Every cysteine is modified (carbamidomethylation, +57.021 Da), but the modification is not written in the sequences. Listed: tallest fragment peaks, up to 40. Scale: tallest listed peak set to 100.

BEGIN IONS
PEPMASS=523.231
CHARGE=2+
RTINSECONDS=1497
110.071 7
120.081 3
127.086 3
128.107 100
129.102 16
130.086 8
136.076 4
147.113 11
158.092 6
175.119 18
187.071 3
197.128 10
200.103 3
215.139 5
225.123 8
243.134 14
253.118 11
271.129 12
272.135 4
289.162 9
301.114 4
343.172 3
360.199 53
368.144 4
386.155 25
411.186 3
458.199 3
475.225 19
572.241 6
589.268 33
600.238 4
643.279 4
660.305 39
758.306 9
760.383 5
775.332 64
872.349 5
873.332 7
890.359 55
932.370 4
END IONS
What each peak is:
a1: 128.107
y1-NH3: 158.092
y1: 175.119
internal DA: 187.071
a2: 243.134
b2-H2O: 253.118
b2: 271.129
y3-NH3: 272.135
y3: 289.162
internal DAN: 301.114
y4-NH3: 343.172
y4: 360.199
b3-H2O: 368.144
b3: 386.155
y5-NH3: 458.199
y5: 475.225
y6-NH3: 572.241
y6: 589.268
y7-NH3: 643.279
y7: 660.305
y8-NH3: 758.306
y8: 775.332
y9-H2O: 872.349
y9-NH3: 873.332
y9: 890.359
Likeliest peptide: (ac)-LDDANDAGGR
Chance of being right: 99%
PTMs: acetylation on the N-terminus
Formula: C40H64N14O19
Monoisotopic mass: 1044.4472 Da
Protein: DNA topoisomerase 2-alpha (TOP2A, P11388)
Species: Homo sapiens
Precursor neutral mass: 1044.447 Da

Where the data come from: The analysed material came from Homo sapiens. Conditions of this sample: clinical group: histologically normal; time: adult; material: ovary; extract: SDS-PAGE gel protein fractionation; method: gel fractionation, LTQ Orbitrap Elite; fraction: 06. Protein digestion was performed with trypsin. Fragmentation | HCD.